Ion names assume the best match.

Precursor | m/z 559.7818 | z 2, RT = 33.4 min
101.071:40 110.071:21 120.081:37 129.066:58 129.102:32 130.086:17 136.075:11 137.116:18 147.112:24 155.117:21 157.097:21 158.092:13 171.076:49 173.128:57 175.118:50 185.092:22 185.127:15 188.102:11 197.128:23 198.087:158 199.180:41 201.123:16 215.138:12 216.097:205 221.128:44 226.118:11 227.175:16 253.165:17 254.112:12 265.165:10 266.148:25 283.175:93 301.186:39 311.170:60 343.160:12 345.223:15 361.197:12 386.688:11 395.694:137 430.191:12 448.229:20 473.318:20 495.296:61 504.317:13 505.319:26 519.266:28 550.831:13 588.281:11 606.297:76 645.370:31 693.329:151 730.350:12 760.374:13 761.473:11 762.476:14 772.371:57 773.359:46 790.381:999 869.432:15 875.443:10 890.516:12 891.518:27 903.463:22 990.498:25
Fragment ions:
* 175.118 = y1 +R
* 361.197 = y2 +W
* 448.229 = y3 +S
* 519.266 = y4 +A
* 606.297 = y5 +S
* 693.329 = y6 +S
* 790.381 = y7 +P
* 395.694 = y7++
* 903.463 = y8 +L
* 990.498 = y9 +S
* 129.066 = b2 +GA
* 216.097 = b3 +S
* 158.092 = y1-NH3
* 588.281 = y5-H2O
* 772.371 = y7-H2O
* 773.359 = y7-NH3
* 386.688 = y7-H2O++
* 198.087 = b3-H2O
* 311.170 = b4-H2O
* 101.071 = a2
* 188.102 = a3
* 157.097 = PS-CO internal
* 173.128 = SL-CO internal
* 185.092 = PS internal
* 201.123 = SL internal
* 343.160 = PSSA internal
* 430.191 = PSSAS internal
Candidate peptides:
  GASLPSSASWR (confident)
Modifications: none
Theoretical neutral mass: 1117.5516 Da
Error: -2.3 ppm
Bonds covered: 9 of 10
Protein: Speckle targeted PIP5K1A-regulated poly(A) polymerase (TUT1, Q9H6E5)
Location: 757-767
Neutral mass: 1117.549 Da
Order taken from the database: G1-A2

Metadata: Sample source (organism): Homo sapiens. Digestion of the proteins employed trypsin. Tandem mass spectra were obtained by HCD.